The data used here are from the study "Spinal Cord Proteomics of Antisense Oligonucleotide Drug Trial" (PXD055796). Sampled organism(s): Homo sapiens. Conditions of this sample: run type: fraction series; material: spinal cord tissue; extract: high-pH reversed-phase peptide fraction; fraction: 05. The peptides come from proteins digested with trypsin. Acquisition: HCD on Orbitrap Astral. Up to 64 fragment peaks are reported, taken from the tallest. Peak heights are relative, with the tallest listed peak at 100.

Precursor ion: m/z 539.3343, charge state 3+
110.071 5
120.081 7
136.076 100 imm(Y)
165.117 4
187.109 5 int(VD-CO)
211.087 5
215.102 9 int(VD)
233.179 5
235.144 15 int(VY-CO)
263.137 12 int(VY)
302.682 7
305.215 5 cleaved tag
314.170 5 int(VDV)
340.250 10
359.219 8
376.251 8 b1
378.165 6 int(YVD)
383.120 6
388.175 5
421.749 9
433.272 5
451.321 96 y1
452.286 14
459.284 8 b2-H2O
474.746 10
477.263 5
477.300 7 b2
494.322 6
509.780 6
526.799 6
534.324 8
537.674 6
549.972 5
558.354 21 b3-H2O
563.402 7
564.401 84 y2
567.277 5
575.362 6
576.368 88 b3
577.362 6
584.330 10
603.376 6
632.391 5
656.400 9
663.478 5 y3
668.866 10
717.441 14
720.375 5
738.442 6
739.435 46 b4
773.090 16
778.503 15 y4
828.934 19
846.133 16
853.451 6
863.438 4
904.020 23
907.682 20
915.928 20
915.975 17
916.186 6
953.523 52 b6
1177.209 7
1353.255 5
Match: [TMTpro]-ATVYVDVLK[TMTpro] (confidence 0.99)
Modifications: a TMTpro tag on the N-terminus and a TMTpro tag on K9
Molecular formula: C63[13C]14H128N12[15N]4O20
Precursor error: -1.9 ppm
Matched intensity: 60%
Cleavages seen: 8 of 8
Specificity: one end was not made by the enzyme